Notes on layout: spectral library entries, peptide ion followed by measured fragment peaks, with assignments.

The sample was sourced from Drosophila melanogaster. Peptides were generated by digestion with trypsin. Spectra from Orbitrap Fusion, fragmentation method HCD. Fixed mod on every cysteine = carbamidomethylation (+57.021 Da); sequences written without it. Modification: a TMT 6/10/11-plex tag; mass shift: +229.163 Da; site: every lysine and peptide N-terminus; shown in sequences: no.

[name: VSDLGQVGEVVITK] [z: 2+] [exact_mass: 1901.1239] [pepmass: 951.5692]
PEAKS
[1748.016,10]
[1747.018,7]
[1745.008,14]
[1744.006,11]
[1726.992,4]
[1573.903,10] (y(13))
[1425.819,9] (b(12))
[1371.847,11] (y(11))
[1355.705,8]
[1312.729,20] (b(11))
[1258.756,11] (y(10))
[1243.602,6]
[1213.663,33] (b(10))
[1201.591,4]
[1185.670,4] (a(10))
[1114.592,38] (b(9))
[1104.553,4]
[1086.600,7] (a(9))
[1073.677,10] (y(8))
[1058.526,5]
[985.551,9] (b(8))
[974.608,27] (y(7))
[959.513,4]
[942.567,6] (precursor-H2O++)
[942.498,6]
[928.531,21] (b(7))
[900.534,6] (a(7))
[847.417,8]
[829.461,54] (b(6))
[801.467,11] (a(6))
[788.544,11] (y(5))
[760.383,9]
[756.445,5]
[718.432,8]
[701.404,17] (b(5))
[701.358,4]
[689.476,19] (y(4))
[644.382,19] (b(4))
[623.324,19]
[595.328,5]
[591.367,4]
[590.407,35] (y(3))
[589.287,4]
[586.331,10]
[552.779,10]
[547.257,12]
[544.297,4]
[543.774,11]
[531.297,69] (b(3))
[515.264,4]
[477.323,42] (y(2))
[474.735,7]
[465.729,19]
[459.313,7] (y(2)-H2O)
[456.726,5]
[449.186,10]
[424.211,7]
[421.190,6]
[416.272,6] (b(2))
[415.206,7]
[385.208,7] (VGEV internal)
[380.695,12]
[376.275,32] (y(1))
[367.161,4]
[358.176,13]
[351.178,6]
[330.181,5]
[329.238,24] (b(1))
[308.135,5]
[301.242,17] (a(1))
[299.171,6] (LGQ internal)
[286.140,7] (DLG internal)
[286.122,23]
[258.127,17]
[258.108,4]
[253.129,10]
[252.108,10]
[244.093,5]
[235.118,6]
[235.108,4]
[230.179,5]
[230.170,100] (cleaved tag)
[227.967,5]
[227.957,13]
[201.123,4]
[195.113,5]
[188.159,7]
[187.071,5] (GE internal)
[186.087,5] (GQ internal)
[176.159,5]
[175.119,10]
[173.150,5]
[159.092,9]
[156.076,13]
[155.081,4]
[145.043,6]
[143.118,27]
[136.076,18]
[120.081,7]
[110.071,21]
Match probability: 99%